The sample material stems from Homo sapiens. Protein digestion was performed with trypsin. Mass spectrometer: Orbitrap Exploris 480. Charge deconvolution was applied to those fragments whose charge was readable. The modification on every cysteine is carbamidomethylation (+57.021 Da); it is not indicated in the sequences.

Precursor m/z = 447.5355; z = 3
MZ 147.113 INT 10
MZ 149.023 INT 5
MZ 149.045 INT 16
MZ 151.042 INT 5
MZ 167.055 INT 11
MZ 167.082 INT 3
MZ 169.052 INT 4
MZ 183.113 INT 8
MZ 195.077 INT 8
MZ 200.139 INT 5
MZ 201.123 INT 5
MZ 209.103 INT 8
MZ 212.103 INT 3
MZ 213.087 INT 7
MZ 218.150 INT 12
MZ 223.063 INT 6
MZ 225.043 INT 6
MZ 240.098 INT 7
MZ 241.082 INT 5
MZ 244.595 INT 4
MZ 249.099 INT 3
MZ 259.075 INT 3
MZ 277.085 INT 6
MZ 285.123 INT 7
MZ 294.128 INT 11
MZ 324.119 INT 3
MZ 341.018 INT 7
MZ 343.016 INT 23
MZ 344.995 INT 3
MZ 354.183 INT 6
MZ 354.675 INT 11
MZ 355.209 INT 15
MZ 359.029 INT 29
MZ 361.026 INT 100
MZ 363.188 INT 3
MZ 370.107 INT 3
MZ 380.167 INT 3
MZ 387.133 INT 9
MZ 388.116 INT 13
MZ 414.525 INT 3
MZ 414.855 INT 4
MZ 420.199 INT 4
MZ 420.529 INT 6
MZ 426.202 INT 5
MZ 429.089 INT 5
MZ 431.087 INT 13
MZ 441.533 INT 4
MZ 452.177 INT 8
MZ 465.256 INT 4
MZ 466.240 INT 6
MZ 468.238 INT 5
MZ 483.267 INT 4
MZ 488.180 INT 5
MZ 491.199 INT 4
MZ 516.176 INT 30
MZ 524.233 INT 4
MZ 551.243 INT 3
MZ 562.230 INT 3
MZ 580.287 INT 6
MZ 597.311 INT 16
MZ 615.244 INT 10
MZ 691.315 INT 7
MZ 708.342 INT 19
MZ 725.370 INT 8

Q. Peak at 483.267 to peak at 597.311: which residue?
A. That is a gap of 114.044, so it matches asparagine (N) (residue mass 114.043).

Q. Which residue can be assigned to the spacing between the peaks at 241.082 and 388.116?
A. The gap equals 147.034 and corresponds to methionine (M) with oxidation, which has a residue mass of 147.035.

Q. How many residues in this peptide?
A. 11 residues in total.

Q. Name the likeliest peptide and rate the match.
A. {"(-17.03)-QEM(+15.99)EVQNQHAK": "secure"}

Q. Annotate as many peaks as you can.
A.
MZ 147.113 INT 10 y1+
MZ 149.023 INT 5 unknown
MZ 149.045 INT 16 unknown
MZ 151.042 INT 5 unknown
MZ 167.055 INT 11 unknown
MZ 167.082 INT 3 unknown
MZ 169.052 INT 4 unknown
MZ 183.113 INT 8 unknown
MZ 195.077 INT 8 unknown
MZ 200.139 INT 5 y2-H2O+
MZ 201.123 INT 5 y2-NH3+
MZ 209.103 INT 8 unknown
MZ 212.103 INT 3 unknown
MZ 213.087 INT 7 a2+
MZ 218.150 INT 12 y2+
MZ 223.063 INT 6 unknown
MZ 225.043 INT 6 unknown
MZ 240.098 INT 7 unknown
MZ 241.082 INT 5 b2+
MZ 244.595 INT 4 unknown
MZ 249.099 INT 3 unknown
MZ 259.075 INT 3 unknown
MZ 277.085 INT 6 unknown
MZ 285.123 INT 7 unknown
MZ 294.128 INT 11 unknown
MZ 324.119 INT 3 b3-CH4SO+
MZ 341.018 INT 7 unknown
MZ 343.016 INT 23 unknown
MZ 344.995 INT 3 unknown
MZ 354.183 INT 6 unknown
MZ 354.675 INT 11 y6-NH3++
MZ 355.209 INT 15 y3+
MZ 359.029 INT 29 unknown
MZ 361.026 INT 100 unknown
MZ 363.188 INT 3 y6++
MZ 370.107 INT 3 b3-H2O+
MZ 380.167 INT 3 internal-NQH
MZ 387.133 INT 9 unknown
MZ 388.116 INT 13 b3+
MZ 414.525 INT 3 unknown
MZ 414.855 INT 4 unknown
MZ 420.199 INT 4 unknown
MZ 420.529 INT 6 unknown
MZ 426.202 INT 5 parent-CH4SO+++
MZ 429.089 INT 5 unknown
MZ 431.087 INT 13 unknown
MZ 441.533 INT 4 parent-H2O+++
MZ 452.177 INT 8 unknown
MZ 465.256 INT 4 y4-H2O+
MZ 466.240 INT 6 y4-NH3+
MZ 468.238 INT 5 y8-H2O++
MZ 483.267 INT 4 y4+
MZ 488.180 INT 5 unknown
MZ 491.199 INT 4 unknown
MZ 516.176 INT 30 unknown
MZ 524.233 INT 4 unknown
MZ 551.243 INT 3 unknown
MZ 562.230 INT 3 b9++
MZ 580.287 INT 6 y5-NH3+
MZ 597.311 INT 16 y5+
MZ 615.244 INT 10 unknown
MZ 691.315 INT 7 unknown
MZ 708.342 INT 19 y6-NH3+
MZ 725.370 INT 8 y6+